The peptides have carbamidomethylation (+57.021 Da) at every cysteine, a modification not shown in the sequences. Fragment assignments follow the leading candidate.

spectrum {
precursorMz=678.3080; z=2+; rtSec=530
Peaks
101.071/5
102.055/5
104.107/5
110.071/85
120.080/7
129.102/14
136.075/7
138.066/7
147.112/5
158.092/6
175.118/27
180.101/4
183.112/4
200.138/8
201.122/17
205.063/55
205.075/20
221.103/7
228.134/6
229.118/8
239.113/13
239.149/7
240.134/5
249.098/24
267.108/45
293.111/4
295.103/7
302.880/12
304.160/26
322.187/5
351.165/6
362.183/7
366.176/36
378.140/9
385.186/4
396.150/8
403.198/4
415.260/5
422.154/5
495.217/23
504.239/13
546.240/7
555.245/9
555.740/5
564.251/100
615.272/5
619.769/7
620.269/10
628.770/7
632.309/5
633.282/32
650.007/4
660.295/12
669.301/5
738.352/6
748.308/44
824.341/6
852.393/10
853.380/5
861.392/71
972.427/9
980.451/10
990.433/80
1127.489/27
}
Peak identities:
- y(1) +R, 175.118
- y(2) +E, 304.160
- y(4) +AE, 504.239
- y(5) +E, 633.282
- y(6) +D, 748.308
- y(7) +L, 861.392
- y(8) +E, 990.433
- y(9) +H, 1127.489
- y(9)^2+, 564.251
- y(10)^2+ +Q(deam), 628.770
- b(2) +VQ(deam), 229.118
- b(3) +H, 366.176
- b(4) +E, 495.217
- y(1)-NH3, 158.092
- y(5)-H2O, 615.272
- y(8)-H2O, 972.427
- y(9)-H2O^2+, 555.245
- y(9)-NH3^2+, 555.740
- y(10)-H2O^2+, 619.769
- a(2), 201.122
- precursor-H2O^2+, 669.301
- int Q(deam)H-CO, 239.113
- int Q(deam)H, 267.108
- int Q(deam)HE-H2O, 378.140
- int Q(deam)HE, 396.150
- immonium E, 102.055
- immonium H, 110.071
- y(10)-H2O^2+ 13C, 620.269
Best candidate: VQ(deam)HELDEAEER [0.99]
Modifications: deamidation on Q2; Molecular formula: C55H86N16O24; Monoisotopic mass: 1354.6001 Da; Precursor error: +1.0 ppm; Cleavages seen: 9 of 10; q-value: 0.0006; Observed mass: 1354.601 Da

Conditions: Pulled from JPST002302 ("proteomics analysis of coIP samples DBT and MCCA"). The sample derives from Mus musculus. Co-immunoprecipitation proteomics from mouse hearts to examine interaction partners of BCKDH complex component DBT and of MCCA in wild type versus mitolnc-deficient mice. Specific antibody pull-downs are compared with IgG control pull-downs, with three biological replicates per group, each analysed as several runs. Conditions of this sample: genotype: wild type; treatment: anti-MCCA antibody pull-down. Digestion of the proteins employed trypsin. Spectra were recorded on Q Exactive using HCD fragmentation.